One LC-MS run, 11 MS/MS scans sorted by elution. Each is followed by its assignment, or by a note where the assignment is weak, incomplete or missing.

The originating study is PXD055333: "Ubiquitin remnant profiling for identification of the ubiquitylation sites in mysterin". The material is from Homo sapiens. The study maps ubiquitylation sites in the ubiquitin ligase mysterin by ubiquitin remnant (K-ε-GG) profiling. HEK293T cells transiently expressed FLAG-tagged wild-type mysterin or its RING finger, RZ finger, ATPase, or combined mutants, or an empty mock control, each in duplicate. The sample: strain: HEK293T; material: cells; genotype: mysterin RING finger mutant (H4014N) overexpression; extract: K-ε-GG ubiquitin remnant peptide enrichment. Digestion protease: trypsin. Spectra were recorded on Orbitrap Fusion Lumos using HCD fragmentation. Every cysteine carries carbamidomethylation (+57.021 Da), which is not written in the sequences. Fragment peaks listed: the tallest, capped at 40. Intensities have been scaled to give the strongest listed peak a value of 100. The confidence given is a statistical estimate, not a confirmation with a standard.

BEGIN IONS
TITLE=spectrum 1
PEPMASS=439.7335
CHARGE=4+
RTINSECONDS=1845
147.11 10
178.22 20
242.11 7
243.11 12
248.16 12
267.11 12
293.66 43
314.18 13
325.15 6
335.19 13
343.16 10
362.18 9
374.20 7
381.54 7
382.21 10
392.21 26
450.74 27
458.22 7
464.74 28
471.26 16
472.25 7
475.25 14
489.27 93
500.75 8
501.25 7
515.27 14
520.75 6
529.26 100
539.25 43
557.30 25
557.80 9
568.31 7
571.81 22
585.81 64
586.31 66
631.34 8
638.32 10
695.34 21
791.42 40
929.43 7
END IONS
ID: K[+114.0429]KGEPHHELPPGSTK
How sure: 0.75
Other possibilities: KK[+114.0429]GEPHHELPPGSTK (0.25)
The peaks do not settle the modification site.
Peak annotations for the leading candidate:
y1	147.11
y2	248.16
y3	335.19
y4	392.21
y5	489.27
y6	586.31
y6^2	293.66
b4	557.30
b6	791.42
b7^2	464.74
b8^2	529.26
b9^2	585.81
y4-H2O	374.20
y5-H2O	471.26
y6-H2O	568.31
b8-NH3^2	520.75
int. PGS	242.11
int. HE	267.11
int. PGST	343.16
Another precursor seems to contribute: GGAGVGSM[+15.9949]TK/2 at m/z 440.71, with b4 243.11, y5 539.25, y6 638.32, y7 695.34

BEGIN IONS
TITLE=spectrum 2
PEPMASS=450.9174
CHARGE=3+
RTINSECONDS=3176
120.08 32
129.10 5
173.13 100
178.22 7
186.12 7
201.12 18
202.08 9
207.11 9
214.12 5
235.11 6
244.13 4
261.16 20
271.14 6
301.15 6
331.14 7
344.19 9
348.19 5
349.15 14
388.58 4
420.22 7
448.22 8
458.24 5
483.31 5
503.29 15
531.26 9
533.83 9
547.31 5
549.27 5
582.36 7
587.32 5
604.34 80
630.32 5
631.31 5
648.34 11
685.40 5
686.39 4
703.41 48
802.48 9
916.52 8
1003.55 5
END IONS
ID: SLFSNVVTK[+114.0429]NK
How sure: 0.99
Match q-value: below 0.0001
Residues the ladder does not order: S1-L2, N10-K11
Peak annotations:
y2	261.16
y3	503.29
y4	604.34
y5	703.41
y6	802.48
y7	916.52
y8	1003.55
b2	201.12
b3	348.19
b5	549.27
b6	648.34
y1-H2O	129.10
y2-NH3	244.13
y4-NH3	587.32
y5-H2O	685.40
b5-H2O	531.26
b6-H2O	630.32
b6-NH3	631.31
a2	173.13
int. NV-CO	186.12
int. SN	202.08
int. FS-CO	207.11
int. NV	214.12
int. FS	235.11
int. SNV	301.15
int. FSN-H2O	331.14
int. TK[+114.0429]	344.19
int. FSN	349.15
int. FSNV	448.22
int. TK[+114.0429]N	458.24
immonium F	120.08

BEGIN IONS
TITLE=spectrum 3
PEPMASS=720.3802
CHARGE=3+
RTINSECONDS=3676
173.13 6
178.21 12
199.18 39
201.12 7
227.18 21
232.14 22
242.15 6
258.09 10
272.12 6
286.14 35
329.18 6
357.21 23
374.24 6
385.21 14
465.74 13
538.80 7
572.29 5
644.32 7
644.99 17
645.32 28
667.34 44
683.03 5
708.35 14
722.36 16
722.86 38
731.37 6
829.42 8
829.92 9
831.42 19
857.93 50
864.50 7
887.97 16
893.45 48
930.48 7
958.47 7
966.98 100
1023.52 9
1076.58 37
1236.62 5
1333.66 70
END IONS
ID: LGDVISIQPCPDVKYGK[+114.0429]R
How sure: 0.65
Other possibilities: LGDVISIQPCPDVK[+114.0429]YGKR (0.30)
The peaks do not settle the modification site.
Peak annotations for the leading candidate:
y6	864.50
y8	1076.58
y8^2	538.80
y9	1236.62
y10	1333.66
y10^2	667.34
y11^2	731.37
y13^2	831.42
y14^2	887.97
y17^2	1023.52
b3	286.14
b4	385.21
y11-H2O^2	722.36
y11-NH3^2	722.86
a4	357.21
int. GDV	272.12
int. SIQ	329.18

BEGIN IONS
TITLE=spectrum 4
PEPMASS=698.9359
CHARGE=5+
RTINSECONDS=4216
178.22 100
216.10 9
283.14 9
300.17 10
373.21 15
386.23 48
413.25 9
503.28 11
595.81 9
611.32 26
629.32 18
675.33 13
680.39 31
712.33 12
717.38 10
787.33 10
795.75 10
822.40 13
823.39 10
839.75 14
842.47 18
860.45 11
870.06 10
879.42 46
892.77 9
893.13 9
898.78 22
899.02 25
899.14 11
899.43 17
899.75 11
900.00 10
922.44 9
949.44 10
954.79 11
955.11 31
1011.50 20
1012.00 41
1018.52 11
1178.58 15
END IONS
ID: QTAISQPASGNTFSHHSMVSMLGK[+114.0429]GFGDVGEAK
How sure: 0.60
Peak annotations:
y5	503.28
y7	675.33
y8	822.40
y9	879.42
y11	1178.58
y26^3	922.44
y27^3	954.79
b6	629.32
b3-H2O	283.14
b6-H2O	611.32
int. ASG	216.10
int. TAIS	373.21
int. LGK[+114.0429]	413.25

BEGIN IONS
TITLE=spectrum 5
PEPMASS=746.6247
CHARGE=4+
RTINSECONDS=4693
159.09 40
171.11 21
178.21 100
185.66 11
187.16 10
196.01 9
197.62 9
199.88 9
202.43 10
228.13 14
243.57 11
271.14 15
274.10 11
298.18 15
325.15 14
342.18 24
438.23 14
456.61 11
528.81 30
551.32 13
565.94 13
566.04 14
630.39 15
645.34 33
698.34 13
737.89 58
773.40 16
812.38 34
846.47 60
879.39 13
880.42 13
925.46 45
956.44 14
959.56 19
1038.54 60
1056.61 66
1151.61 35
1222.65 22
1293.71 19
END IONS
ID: AVLNNVIFCHQEDSNWPLSEGK[+114.0429]ALK
How sure: 0.50
Other possibilities: AVLNNVIFCHQEDSNWPLSEGKALK[+114.0429] (0.10)
The peaks do not settle the modification site.
Peak annotations for the leading candidate:
y5	630.39
y7	846.47
y8	959.56
y9	1056.61
y9^2	528.81
b2	171.11
int. SEG	274.10
int. PLS	298.18
int. LNN	342.18
immonium W	159.09

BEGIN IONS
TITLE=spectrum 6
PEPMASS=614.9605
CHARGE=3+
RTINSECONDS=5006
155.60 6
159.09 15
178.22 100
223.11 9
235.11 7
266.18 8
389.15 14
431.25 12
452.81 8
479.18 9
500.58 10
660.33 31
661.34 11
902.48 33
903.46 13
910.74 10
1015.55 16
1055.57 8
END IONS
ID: YSDFEWLK[+114.0429]NELER
How sure: 0.90
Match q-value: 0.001
Residues the ladder does not order: Y1-W6, N9-R13
Peak annotations:
y5	660.33
y6	902.48
y7	1015.55
a2	223.11
immonium W	159.09

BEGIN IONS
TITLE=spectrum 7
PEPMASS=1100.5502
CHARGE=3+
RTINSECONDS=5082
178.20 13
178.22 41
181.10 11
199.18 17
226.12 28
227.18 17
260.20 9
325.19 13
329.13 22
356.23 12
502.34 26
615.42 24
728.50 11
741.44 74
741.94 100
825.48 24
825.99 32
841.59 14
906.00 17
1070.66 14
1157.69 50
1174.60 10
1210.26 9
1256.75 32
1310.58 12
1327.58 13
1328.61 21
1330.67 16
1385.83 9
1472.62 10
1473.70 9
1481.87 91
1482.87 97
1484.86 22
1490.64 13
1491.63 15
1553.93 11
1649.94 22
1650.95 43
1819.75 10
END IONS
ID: LLEGDGGPNTGGMGAYCPAPQVSNDLLLK[+114.0429]IK
How sure: 0.90
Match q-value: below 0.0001
Residues the ladder does not order: E3-A15, P18-A19, P20-Q21, N24-D25, I30-K31
Peak annotations:
y2	260.20
y3	502.34
y4	615.42
y5	728.50
y6	841.59
y8	1070.66
y9	1157.69
y10	1256.75
y12	1481.87
y12^2	741.44
y14	1649.94
y14^2	825.48
b2	227.18
b15	1327.58
b16	1490.64
b15-NH3	1310.58
a2	199.18
int. PQ	226.12
int. PQV	325.19
int. CPA	329.13
int. LK[+114.0429]	356.23
y12^2 iso1	741.94
y12 iso1	1482.87
y14 iso1	1650.95

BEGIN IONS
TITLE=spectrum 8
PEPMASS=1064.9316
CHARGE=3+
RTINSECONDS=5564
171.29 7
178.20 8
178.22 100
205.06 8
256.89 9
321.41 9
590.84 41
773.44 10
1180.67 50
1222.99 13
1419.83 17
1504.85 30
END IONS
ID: VGK[+114.0429]AVTPPMPLLTPATPGGLPPAAAVAAAAATAK
How sure: 0.60
Peak annotations:
y14	1180.67
y14^2	590.84
y18	1504.85
b13	1419.83

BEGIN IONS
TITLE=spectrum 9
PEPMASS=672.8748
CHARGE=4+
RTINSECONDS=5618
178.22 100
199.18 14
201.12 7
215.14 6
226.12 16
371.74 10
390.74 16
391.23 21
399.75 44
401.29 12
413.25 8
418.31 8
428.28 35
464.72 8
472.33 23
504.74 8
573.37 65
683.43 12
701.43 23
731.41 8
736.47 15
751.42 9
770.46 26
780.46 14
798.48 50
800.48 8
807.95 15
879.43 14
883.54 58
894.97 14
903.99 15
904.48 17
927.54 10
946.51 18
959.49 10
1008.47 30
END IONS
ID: FPLK[+114.0429]GLLPYDKDLFEPQTALLR
How sure: 0.90
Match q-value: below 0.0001
Residues the ladder does not order: F1-L6, P8-D12, L20-R22
Peak annotations:
y3	401.29
y4	472.33
y5	573.37
y6	701.43
y7	798.48
y7^2	399.75
y8	927.54
b6	770.46
b7	883.54
b12^2	751.42
b13^2	807.95
y6-H2O	683.43
y7-H2O	780.46
y7-H2O^2	390.74
y7-NH3^2	391.23
y15-NH3^2	894.97
int. PQ	226.12

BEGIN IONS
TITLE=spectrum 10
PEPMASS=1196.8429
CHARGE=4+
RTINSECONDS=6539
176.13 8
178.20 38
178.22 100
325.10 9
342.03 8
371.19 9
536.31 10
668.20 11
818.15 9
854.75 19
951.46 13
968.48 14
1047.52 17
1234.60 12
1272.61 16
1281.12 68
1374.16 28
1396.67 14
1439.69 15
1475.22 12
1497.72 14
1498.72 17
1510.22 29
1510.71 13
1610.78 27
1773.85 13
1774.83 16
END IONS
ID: QELGICPAVK[+114.0429]QIDTVAAEWPAQTNYLYLTYWGTTHDLTFR
How sure: 0.90
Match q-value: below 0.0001
Residues the ladder does not order: Q1-L3, G4-V9, K10-E18, P20-L26, Y30-W31, G32-D36, L37-R40
Peak annotations:
y4	536.31
y9	1047.52
y11	1396.67
y12	1497.72
y13	1610.78
y14	1773.85
y21^2	1281.12
y22^2	1374.16
b3	371.19
b9	968.48
y21-NH3^2	1272.61
b9-NH3	951.46
y12 iso1	1498.72

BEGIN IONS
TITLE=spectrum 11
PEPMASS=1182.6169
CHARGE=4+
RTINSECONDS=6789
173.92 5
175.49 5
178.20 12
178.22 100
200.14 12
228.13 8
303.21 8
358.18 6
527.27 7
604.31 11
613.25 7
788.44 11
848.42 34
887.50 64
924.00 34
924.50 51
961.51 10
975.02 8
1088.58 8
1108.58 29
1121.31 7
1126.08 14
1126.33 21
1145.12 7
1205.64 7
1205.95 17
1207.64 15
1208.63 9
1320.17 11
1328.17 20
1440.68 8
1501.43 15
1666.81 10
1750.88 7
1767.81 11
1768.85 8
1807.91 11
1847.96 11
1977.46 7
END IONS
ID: NIPPYFVALVPQEEELDDQK[+114.0429]IQVTPPGFQLVFLPFADDKR
How sure: 0.60
Peak annotations:
y2	303.21
y5	604.31
y7	848.42
y8	961.51
y9	1108.58
y10	1207.64
y16^2	924.00
b2	228.13
y31-H2O^2	1847.96
a2	200.14
int. PPY	358.18
y16^2 iso1	924.50